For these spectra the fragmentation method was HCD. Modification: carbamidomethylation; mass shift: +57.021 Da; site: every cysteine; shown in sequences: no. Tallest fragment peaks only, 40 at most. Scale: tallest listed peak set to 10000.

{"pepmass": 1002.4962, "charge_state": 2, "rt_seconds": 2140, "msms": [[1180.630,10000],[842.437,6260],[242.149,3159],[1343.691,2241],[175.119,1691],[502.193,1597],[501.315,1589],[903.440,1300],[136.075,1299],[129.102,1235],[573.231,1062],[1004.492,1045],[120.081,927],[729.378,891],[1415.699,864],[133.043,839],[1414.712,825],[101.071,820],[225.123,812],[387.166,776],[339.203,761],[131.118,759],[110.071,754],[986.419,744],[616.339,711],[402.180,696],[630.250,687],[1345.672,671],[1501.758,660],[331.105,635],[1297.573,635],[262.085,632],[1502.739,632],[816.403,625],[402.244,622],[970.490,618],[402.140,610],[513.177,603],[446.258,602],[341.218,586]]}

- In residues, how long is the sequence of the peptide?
  Its length is 17 residues.

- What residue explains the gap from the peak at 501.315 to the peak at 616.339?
  The gap is 115.024, which matches aspartate (D), residue mass 115.027.

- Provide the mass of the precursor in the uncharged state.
  Take the m/z, subtract 1.00728, multiply what remains by 2, and you get 2002.978 Da.

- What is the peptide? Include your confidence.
  - LQCTSAYPLQPEDVNLR (confidence 99%)

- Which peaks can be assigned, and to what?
  * 175.119 = y1 +R
* 402.244 = y3 +NL
* 501.315 = y4 +V
* 616.339 = y5 +D
* 842.437 = y7 +PE
* 970.490 = y8 +Q
* 1180.630 = y10 +PL
* 1343.691 = y11 +Y
* 1501.758 = y13 +SA
* 242.149 = b2 +LQ
* 402.180 = b3 +C
* 225.123 = b2-NH3
* 573.231 = b5-NH3
* 262.085 = int(CT)
* 339.203 = int(PLQ)
* 101.071 = imm Q
* 133.043 = imm C(cam)
* 136.075 = imm Y

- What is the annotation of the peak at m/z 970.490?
  That's y8 at m/z 970.490, in other words the last 8 residues (QPEDVNLR), charge 1+.